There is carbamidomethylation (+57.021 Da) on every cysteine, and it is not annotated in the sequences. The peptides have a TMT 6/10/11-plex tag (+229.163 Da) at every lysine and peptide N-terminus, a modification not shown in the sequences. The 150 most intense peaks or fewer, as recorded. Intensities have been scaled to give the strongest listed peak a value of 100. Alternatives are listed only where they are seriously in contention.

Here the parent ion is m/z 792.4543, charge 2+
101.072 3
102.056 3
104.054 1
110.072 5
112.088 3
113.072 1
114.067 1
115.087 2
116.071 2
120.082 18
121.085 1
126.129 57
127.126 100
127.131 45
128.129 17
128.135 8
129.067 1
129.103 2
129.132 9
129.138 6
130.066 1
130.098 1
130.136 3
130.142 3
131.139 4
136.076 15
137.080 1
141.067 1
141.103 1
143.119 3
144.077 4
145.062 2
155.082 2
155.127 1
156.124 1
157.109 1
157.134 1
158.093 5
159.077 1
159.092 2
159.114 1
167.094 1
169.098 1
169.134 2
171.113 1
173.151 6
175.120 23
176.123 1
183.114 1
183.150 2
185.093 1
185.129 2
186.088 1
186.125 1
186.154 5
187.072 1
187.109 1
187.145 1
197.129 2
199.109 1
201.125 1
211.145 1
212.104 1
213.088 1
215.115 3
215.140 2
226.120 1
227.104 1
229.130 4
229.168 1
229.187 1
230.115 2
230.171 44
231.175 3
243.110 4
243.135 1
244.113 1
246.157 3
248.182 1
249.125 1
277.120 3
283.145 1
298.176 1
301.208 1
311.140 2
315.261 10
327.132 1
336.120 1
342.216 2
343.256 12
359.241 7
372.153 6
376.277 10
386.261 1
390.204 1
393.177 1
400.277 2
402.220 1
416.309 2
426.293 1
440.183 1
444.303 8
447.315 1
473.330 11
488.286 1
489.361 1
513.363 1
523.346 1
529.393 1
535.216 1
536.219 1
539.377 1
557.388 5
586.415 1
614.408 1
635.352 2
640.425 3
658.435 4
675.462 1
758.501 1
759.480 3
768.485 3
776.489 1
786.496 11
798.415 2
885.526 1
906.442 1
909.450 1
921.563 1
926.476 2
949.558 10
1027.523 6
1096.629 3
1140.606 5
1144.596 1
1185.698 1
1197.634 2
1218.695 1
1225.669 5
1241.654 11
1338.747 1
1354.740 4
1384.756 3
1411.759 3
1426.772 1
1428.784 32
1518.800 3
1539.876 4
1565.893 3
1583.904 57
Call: LTLTQYFELAR - confident
Modified residues: only the fixed ones
Molecular formula: C71[13C]4H119N16[15N]O20
Calculated mass: 1582.8922 Da
Error: +1.2 ppm
Matched intensity: 74%
Bond coverage: 10 of 10
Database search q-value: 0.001
Source protein: 5-methyltetrahydropteroyltriglutamate--homocysteine methyltransferase (metE, Q0K0V6)
Position in protein: 90-100
Peak identities: 101.072 (immonium Q), 102.056 (immonium E), 112.088 (immonium R-NH3), 120.082 (immonium F), 121.085 (immonium F iso1), 126.129 (reporter ion), 127.126 (reporter ion), 127.131 (reporter ion), 128.129 (reporter ion), 128.135 (reporter ion), 129.132 (reporter ion), 129.138 (reporter ion), 130.136 (reporter ion), 130.142 (reporter ion), 131.139 (reporter ion), 136.076 (immonium Y), 137.080 (immonium Y iso1), 157.109 (y1-H2O), 158.093 (y1-NH3), 175.120 (y1), 176.123 (y1 iso1), 229.130 (y2-NH3), 230.171 (intact tag), 231.175 (intact tag iso1), 246.157 (y2), 315.261 (a1), 342.216 (y3-NH3), 343.256 (b1), 359.241 (y3), 390.204 (internal FEL), 393.177 (internal TQY), 416.309 (a2), 426.293 (b2-H2O), 440.183 (internal YFE), 444.303 (b2), 488.286 (y4), 529.393 (a3), 539.377 (b3-H2O), 557.388 (b3), 635.352 (y5), 640.425 (b4-H2O), 658.435 (b4), 758.501 (a5), 768.485 (b5-H2O), 786.496 (b5), 798.415 (y6), 909.450 (y7-NH3), 921.563 (a6), 926.476 (y7), 949.558 (b6), 1027.523 (y8), 1096.629 (b7), 1140.606 (y9), 1225.669 (b8), 1241.654 (y10), 1338.747 (b9), 1583.904 (precursor)

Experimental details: Organism: Cupriavidus necator H16. Experimental condition: strain: H16; material: cells. For digestion, trypsin was used. Measured on Q Exactive. Charge deconvolution was applied to those fragments whose charge was readable.